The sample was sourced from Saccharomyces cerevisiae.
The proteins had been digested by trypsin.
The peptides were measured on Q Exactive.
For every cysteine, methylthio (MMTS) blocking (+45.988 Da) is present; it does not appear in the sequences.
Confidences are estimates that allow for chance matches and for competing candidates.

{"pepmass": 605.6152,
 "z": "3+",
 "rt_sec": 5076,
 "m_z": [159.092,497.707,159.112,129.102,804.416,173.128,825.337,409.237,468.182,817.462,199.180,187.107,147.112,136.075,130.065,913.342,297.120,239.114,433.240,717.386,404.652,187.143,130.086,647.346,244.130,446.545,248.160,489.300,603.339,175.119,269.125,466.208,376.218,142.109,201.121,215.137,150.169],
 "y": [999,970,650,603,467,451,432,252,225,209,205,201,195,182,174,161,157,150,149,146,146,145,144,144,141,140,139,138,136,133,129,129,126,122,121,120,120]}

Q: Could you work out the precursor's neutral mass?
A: 1813.824 Da [(m/z − 1.00728) × 3].

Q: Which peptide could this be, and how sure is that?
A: HTNDIEDWSNNIQTK
Probability correct: 99%

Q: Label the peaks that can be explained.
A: 129.10 y1-H2O, 130.09 y1-NH3, 147.11 y1, 159.09 Imm-W, 239.11 b2, 248.16 y2, 376.22 y3, 468.18 b4, 489.30 y4, 603.34 y5, 717.39 y6, 804.42 y7, 825.34 b7

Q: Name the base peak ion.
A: The m/z 159.092 peak is Imm-W, meaning the immonium ion of tryptophan.

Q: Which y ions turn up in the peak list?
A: y1, y2, y3, y4, y5, y6 and y7.